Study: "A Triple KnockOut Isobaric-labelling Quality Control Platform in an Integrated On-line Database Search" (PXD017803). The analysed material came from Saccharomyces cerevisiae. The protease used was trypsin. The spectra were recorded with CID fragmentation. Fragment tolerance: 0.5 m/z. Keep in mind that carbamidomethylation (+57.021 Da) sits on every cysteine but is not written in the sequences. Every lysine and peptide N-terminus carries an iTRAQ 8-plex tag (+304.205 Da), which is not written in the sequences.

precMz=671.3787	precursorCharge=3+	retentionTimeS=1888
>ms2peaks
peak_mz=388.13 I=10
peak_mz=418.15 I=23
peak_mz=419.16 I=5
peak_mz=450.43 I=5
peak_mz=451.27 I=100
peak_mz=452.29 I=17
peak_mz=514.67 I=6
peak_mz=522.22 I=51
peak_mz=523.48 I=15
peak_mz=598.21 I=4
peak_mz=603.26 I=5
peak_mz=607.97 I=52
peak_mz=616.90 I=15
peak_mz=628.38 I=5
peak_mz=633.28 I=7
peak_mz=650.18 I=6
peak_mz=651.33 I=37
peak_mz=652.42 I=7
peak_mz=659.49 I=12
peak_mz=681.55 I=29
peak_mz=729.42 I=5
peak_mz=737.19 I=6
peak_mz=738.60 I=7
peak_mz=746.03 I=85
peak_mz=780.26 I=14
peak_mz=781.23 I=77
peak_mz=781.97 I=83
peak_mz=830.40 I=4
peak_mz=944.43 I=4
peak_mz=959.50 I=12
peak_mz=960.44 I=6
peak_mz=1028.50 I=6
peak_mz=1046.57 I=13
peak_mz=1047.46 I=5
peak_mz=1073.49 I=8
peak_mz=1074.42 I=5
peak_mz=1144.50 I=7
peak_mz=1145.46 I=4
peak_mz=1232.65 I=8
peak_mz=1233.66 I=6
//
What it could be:
  LPLTTESWEEAK - firm
Calculated mass: 2011.1087 Da; Explained intensity: 78%; Bond coverage: 10 of 11; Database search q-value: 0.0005; Species: Saccharomyces cerevisiae; Measured neutral mass: 2011.114 Da
Fragment assignments: 451.27 y(1) | 522.22 y(2) | 651.33 y(3) | 780.26 y(4) | 418.15 b(1) | 628.38 b(3) | 729.42 b(4) | 830.40 b(5) | 959.50 b(6) | 1046.57 b(7) | 523.48 b(7)^2 | 1232.65 b(8) | 616.90 b(8)^2 | 681.55 b(9)^2 | 746.03 b(10)^2 | 781.23 b(11)^2 | 1028.50 b(7)-H2O | 514.67 b(7)-H2O^2 | 607.97 b(8)-H2O^2 | 419.16 b(1) iso1 | 452.29 y(1) iso1 | 652.42 y(3) iso1 | 960.44 b(6) iso1 | 1047.46 b(7) iso1 | 1233.66 b(8) iso1